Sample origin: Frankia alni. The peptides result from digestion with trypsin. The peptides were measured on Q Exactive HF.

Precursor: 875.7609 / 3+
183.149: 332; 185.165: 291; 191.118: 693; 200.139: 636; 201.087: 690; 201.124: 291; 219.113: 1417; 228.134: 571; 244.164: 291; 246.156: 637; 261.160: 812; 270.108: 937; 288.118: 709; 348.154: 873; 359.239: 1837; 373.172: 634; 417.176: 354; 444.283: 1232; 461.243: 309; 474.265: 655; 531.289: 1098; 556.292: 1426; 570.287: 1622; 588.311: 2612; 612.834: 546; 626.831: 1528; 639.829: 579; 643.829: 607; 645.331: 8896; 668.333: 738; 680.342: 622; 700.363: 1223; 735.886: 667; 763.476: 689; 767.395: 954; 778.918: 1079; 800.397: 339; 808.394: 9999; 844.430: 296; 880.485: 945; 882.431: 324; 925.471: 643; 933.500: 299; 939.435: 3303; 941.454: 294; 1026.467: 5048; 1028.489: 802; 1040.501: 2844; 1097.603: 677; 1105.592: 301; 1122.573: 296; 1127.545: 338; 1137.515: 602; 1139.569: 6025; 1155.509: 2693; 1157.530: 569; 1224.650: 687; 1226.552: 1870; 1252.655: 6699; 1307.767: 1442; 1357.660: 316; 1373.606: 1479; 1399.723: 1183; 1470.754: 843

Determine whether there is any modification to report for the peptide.
Modifications to report: none.

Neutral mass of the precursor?
It comes to 2624.261 Da, via (m/z − 1.00728) × 3.

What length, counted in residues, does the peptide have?
25 amino acid residues.

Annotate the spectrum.
246.156 -> y2 +AR; 359.239 -> y3 +L; 474.265 -> y4 +D; 531.289 -> y5 +G; 588.311 -> y6 +G; 645.331 -> y7 +G; 808.394 -> y8 +Y; 939.435 -> y9 +M; 1026.467 -> y10 +S; 1155.509 -> y11 +E; 1226.552 -> y12 +A; 1373.606 -> y13 +F; 373.172 -> b4; 925.471 -> b9; 1040.501 -> b10 +D; 1139.569 -> b11 +V; 570.287 -> b11++; 1252.655 -> b12 +I; 626.831 -> b12++; 1399.723 -> b13 +F; 700.363 -> b13++; 1470.754 -> b14 +A; 735.886 -> b14++; 800.397 -> b15++ +E; 680.342 -> b7-NH3; 1224.650 -> a12; 191.118 -> int(FA-CO); 201.087 -> int(AE); 219.113 -> int(FA); 261.160 -> int(IF); 270.108 -> int(AES-H2O); 288.118 -> int(AES); 348.154 -> int(FAE); 668.333 -> int(PARIDD)

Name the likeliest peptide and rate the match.
SGLDPARIDDVIFAESMYGGGDLAR, probability 0.99

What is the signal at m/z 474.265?
For m/z 474.265, the assignment is y4: the last 4 residues (DLAR), charge 1+.

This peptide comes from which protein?
Probable acetyl-CoA acetyltransferase (FRAAL3973, Q0RIQ2), residues 42 to 66.

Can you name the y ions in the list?
y2, y3, y4, y5, y6, y7, y8, y9, y10, y11, y12 and y13.